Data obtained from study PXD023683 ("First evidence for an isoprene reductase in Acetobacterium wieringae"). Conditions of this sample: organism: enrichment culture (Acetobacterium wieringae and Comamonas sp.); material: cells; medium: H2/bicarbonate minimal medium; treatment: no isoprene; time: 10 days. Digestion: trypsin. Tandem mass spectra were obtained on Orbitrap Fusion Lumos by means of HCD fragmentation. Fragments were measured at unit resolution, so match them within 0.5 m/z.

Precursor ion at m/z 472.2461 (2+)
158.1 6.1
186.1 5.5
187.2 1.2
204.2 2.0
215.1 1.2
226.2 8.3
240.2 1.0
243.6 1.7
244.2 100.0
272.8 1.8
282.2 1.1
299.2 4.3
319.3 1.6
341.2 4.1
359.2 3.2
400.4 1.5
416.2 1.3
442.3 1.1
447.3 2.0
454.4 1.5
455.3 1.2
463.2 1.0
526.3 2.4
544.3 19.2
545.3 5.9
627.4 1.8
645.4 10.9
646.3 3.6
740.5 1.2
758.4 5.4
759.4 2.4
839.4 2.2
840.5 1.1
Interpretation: NALTPGADGK [0.99]
PTMs: none | Formula: C39H66N12O15 | Precursor mass error: +0.6 ppm | Intensity explained: 29% | Measured neutral mass: 942.478 Da | Residues whose order the peaks leave open: N1-A2, P5-D8, G9-K10
Assigned peaks: 158.1 (a2); 204.2 (y2); 299.2 (b3); 544.3 (y6); 545.3 (y6 M+1); 645.4 (y7); 646.3 (y7 M+1); 758.4 (y8); 759.4 (y8 M+1)